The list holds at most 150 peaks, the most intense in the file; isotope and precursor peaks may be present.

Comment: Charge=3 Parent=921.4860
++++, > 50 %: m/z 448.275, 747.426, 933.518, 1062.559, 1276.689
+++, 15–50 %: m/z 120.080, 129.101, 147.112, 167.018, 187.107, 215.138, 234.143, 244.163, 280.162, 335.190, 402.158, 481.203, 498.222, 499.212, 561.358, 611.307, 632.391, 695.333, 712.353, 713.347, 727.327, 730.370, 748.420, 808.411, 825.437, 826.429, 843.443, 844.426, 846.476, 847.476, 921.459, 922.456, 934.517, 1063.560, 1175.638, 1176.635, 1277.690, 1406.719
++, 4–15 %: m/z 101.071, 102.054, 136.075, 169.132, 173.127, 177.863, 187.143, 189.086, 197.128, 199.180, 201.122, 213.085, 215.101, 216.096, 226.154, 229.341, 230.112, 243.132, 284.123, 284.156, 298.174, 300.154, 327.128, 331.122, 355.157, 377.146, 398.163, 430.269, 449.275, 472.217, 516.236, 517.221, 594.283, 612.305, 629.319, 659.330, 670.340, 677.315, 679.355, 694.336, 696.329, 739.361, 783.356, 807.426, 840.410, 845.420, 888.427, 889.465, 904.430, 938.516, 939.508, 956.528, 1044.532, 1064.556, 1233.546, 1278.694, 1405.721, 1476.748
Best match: QTNTALTIIDTNAETLESVDALLTSK (0.75); alternatively QTNATLTIIDTNAETLESVDAILTSK (0.15)
Another sequence also explains some of the peaks.
Observed mass: 2761.436 Da
Ion assignments (first sequence):
y10	1062.559
y9	933.518
y4	448.275
y12	1276.689
y7	747.426
y11	1175.638
b7-18	712.353
y3	335.190
y10 iso1	1063.560
y12 iso1	1277.690
b8-18	825.437
y8	846.476
y1-18	129.101
b7-17	713.347
y9 iso1	934.517
b8-17	826.429
y2	234.143
b5-17	499.212
y1	147.112
internal LT	215.138
b7	730.370
b8	843.443
b5-18	498.222
y6	632.391
y8 iso1	847.476
b6-18	611.307
y11 iso1	1176.635
internal DTNA	402.158
y5	561.358
internal SV	187.107
b9-17	939.508
b6	629.319
b5	516.236
b2	230.112
y13	1405.721
y10 iso2	1064.556
internal VD	215.101
b6-18 iso1	612.305
internal LE	243.132
b2-17	213.085
y14	1476.748
internal LT-18	197.128
y12 iso2	1278.694
b9-18	938.516
b9	956.528
imm E	102.054
b3-17	327.128
internal TS	189.086
y4 iso1	449.275
internal TN	216.096
y4-18	430.269
internal LT-28	187.143
internal DAL	300.154
internal DTN	331.122
a1	101.071

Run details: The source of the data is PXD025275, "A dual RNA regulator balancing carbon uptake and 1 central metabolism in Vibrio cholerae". The sample was taken from Vibrio cholerae O1 biovar El Tor str. N16961. Conditions of this sample: material: cell lysate immunoprecipitate; genotype: wild type with empty vector control; treatment: anti-FLAG pull-down; medium: LB; time: mid-log phase. Proteolysis: trypsin. Spectra from Q Exactive Plus, fragmentation method HCD.